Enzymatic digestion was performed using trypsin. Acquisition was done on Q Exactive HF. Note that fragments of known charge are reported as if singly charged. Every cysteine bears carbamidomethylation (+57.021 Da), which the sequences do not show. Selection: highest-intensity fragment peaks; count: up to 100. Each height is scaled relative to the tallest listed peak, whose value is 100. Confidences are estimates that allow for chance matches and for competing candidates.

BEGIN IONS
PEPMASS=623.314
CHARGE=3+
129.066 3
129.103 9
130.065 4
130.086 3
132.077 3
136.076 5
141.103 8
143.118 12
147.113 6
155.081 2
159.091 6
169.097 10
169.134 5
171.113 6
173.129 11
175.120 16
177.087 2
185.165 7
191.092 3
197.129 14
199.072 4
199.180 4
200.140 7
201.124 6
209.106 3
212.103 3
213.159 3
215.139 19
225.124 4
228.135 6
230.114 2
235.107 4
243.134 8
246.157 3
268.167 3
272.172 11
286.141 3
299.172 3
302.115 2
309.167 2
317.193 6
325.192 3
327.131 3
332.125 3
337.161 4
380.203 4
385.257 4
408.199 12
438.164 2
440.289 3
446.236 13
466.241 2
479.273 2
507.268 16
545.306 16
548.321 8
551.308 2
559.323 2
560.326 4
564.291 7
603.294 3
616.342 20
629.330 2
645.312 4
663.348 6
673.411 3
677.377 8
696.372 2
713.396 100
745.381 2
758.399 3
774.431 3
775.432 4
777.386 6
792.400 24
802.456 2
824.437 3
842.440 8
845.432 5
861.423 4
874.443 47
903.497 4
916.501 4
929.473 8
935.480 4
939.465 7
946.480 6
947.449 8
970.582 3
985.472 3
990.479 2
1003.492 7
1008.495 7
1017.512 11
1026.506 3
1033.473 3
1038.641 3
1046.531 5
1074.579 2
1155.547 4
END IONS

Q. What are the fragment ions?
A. 175.120 [y1], 246.157 [y2], 317.193 [y3], 446.236 [y4], 545.306 [y5], 616.342 [y6], 713.396 [y7], 842.440 [y8], 929.473 [y9], 129.066 [b2], 337.161 [b4], 408.199 [b5], 507.268 [b6], 564.291 [b7], 677.377 [b8], 792.400 [b9], 939.465 [b10], 1026.506 [b11], 1155.547 [b12], 696.372 [y7-NH3], 824.437 [y8-H2O], 1008.495 [b11-H2O], 309.167 [a4], 380.203 [a5], 479.273 [a6], 141.103 [int. PA-CO], 143.118 [int. AV-CO], 169.097 [int. PA], 171.113 [int. AV], 209.106 [int. AH], 228.135 [int. AVG], 235.107 [int. FS], 268.167 [int. PAV], 286.141 [int. GLD]

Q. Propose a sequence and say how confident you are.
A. GAAHAVGLDFSEPAVEAAR
Assignment confidence: 99%

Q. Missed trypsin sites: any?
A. No.

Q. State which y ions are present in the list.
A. y1, y2, y3, y4, y5, y6, y7, y8 and y9.